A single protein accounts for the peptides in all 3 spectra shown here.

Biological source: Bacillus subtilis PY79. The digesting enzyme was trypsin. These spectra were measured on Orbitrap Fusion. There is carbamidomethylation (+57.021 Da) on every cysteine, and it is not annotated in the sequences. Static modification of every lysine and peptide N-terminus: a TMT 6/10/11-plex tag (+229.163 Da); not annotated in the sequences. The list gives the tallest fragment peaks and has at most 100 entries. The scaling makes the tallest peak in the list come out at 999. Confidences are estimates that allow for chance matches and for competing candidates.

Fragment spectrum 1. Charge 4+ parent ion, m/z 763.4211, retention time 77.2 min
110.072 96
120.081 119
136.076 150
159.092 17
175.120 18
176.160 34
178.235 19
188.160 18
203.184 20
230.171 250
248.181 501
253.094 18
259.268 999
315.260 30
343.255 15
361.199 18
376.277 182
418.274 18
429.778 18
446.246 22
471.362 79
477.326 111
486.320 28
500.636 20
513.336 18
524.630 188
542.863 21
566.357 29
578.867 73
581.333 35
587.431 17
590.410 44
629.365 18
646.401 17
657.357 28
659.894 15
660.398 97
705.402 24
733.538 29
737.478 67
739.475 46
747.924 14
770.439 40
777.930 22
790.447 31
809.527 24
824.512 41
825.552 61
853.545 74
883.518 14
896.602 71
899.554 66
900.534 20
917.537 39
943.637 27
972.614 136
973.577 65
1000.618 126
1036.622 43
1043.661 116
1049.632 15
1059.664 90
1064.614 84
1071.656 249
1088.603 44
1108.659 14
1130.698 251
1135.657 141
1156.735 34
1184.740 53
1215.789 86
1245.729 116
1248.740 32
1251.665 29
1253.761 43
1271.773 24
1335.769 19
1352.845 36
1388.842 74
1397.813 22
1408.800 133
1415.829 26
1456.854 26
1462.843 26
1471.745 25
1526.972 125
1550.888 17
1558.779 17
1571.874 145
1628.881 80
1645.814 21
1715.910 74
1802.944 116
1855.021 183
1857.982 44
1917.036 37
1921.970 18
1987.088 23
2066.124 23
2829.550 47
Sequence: RIM(ox)LGTFALSSGYYDAYYKK
Probability: 99%
Fragment annotation: 120.081: F immonium, 136.076: Y immonium, 230.171: intact tag, 376.277: y(1), 471.362: a(2), 524.630: y(8)³⁺, 629.365: b(3)-NH3, 646.401: b(3), 733.538: y(2), 853.545: b(6)-CH4SO, 896.602: y(3), 1000.618: b(7)-CH4SO, 1036.622: a(7), 1059.664: y(4), 1064.614: b(7), 1071.656: b(8)-CH4SO, 1130.698: y(5), 1135.657: b(8), 1184.740: b(9)-CH4SO, 1245.729: y(6), 1248.740: b(9), 1271.773: b(10)-CH4SO, 1335.769: b(10), 1408.800: y(7), 1415.829: b(12)-CH4SO, 1571.874: y(8), 1628.881: y(9), 1715.910: y(10), 1802.944: y(11), 1987.088: y(13)

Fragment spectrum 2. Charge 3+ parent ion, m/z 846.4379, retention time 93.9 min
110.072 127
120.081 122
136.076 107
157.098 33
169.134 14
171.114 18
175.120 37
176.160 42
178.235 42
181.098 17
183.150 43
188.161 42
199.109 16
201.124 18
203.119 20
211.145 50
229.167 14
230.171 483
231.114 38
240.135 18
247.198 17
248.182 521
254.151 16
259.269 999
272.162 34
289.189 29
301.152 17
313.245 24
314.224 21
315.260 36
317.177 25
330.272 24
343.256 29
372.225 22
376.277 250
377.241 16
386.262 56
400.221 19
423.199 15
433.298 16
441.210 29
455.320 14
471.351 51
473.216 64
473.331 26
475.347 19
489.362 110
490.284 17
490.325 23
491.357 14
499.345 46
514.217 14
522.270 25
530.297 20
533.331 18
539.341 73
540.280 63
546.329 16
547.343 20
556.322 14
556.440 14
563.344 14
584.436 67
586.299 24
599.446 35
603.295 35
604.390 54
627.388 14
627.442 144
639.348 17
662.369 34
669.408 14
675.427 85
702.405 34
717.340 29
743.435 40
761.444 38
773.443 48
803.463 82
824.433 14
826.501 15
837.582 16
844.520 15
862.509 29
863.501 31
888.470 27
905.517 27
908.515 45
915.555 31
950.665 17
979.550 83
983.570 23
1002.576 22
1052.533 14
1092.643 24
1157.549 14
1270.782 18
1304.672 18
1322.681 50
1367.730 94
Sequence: IM(ox)LGTFALSSGYYDAYYK
Probability: 99%
Fragment annotation: 120.081: F immonium, 136.076: Y immonium, 230.171: intact tag, 315.260: a(1), 343.256: b(1), 376.277: y(1), 539.341: y(2), 702.405: y(3), 743.435: b(5)-H2O, 761.444: b(5), 773.443: y(4), 844.520: b(6)-CH4SO, 888.470: y(5), 908.515: b(6), 915.555: b(7)-CH4SO, 979.550: b(7), 1092.643: b(8)

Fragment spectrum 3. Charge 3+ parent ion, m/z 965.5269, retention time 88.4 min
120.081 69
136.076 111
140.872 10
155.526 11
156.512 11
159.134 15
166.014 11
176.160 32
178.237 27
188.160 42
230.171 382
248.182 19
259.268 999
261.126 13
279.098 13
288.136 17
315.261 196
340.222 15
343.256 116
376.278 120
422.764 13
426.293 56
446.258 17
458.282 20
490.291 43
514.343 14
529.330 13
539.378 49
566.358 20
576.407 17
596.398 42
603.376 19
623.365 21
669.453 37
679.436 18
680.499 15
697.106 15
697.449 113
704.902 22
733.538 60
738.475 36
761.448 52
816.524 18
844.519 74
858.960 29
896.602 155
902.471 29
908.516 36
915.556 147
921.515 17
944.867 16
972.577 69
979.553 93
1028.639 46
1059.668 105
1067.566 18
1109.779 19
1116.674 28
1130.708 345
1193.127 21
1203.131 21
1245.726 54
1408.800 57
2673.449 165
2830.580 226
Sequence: IM(ox)LGTFALSSGYYDAYYKK
Probability: 99%
Fragment annotation: 120.081: F immonium, 136.076: Y immonium, 230.171: intact tag, 315.261: a(1), 343.256: b(1), 376.278: y(1), 426.293: b(2)-CH4SO, 490.291: b(2), 539.378: b(3)-CH4SO, 596.398: b(4)-CH4SO, 603.376: b(3), 623.365: y(6)²⁺, 697.449: b(5)-CH4SO, 704.902: y(7)²⁺, 733.538: y(2), 761.448: b(5), 844.519: b(6)-CH4SO, 896.602: y(3), 908.516: b(6), 915.556: b(7)-CH4SO, 979.553: b(7), 1028.639: b(8)-CH4SO, 1059.668: y(4), 1067.566: y(14)²⁺, 1130.708: y(5), 1245.726: y(6), 1408.800: y(7)

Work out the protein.
Glutamyl-tRNA(Gln) amidotransferase subunit A (gatA, O06491).

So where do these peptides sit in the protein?
RIMLGTFALSSGYYDAYYKK (358-377), IMLGTFALSSGYYDAYYK (359-376), IMLGTFALSSGYYDAYYKK (359-377).

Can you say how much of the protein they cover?
A total of 20 of 485 residues (4%).